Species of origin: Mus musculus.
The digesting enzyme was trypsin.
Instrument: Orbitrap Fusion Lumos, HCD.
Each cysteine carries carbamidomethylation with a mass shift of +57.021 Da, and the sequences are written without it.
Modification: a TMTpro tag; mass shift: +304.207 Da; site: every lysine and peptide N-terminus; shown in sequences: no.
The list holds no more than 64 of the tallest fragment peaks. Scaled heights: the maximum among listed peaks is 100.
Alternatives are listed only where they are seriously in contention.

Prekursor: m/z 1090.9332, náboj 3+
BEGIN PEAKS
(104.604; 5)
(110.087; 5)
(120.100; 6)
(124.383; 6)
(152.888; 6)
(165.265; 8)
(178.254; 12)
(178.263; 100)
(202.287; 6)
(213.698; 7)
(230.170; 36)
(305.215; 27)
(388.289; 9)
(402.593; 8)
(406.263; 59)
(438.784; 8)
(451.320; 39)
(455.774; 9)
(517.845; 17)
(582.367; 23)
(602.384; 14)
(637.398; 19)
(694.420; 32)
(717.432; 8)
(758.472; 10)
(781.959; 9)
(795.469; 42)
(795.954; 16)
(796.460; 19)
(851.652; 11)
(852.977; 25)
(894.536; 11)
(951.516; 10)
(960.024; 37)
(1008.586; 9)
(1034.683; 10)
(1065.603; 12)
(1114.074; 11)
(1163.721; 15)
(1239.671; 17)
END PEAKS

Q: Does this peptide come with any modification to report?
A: Modifications to report: none.

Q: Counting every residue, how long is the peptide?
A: 23 residues long.

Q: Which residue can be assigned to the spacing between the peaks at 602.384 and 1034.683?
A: The observed gap, 432.299, agrees with the residue mass of lysine (K) with a TMTpro tag, 432.302.

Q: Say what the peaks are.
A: 451.320 is y1, 637.398 is y2, 694.420 is y3, 795.469 is y4, 894.536 is y5, 1008.586 is y7, 1065.603 is y8, 1239.671 is y10, 406.263 is b1, 602.384 is b3, 1034.683 is b4, 517.845 is b4^2, 1163.721 is b5, 582.367 is b5^2, 795.954 is b9^2, 852.977 is b10^2, 960.024 is b12^2, 951.516 is b12-17^2, 758.472 is PVKE internal, 305.215 is intact tag, 796.460 is b9^2 M+1

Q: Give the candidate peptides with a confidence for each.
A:
  TPVKEPNSENVDISSGGGVTGWK (prob. 0.99)

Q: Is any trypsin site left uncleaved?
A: Cleavage was missed after K4, for a total of 1.

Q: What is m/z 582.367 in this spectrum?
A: The ion observed at m/z 582.367 is b5^2. It represents the first 5 residues (TPVKE), charge 2+.

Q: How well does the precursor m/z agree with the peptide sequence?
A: m/z calculated: 1090.9311. Resulting error: +2.0 ppm.

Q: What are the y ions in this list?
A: y1, y2, y3, y4, y5, y7, y8 and y10.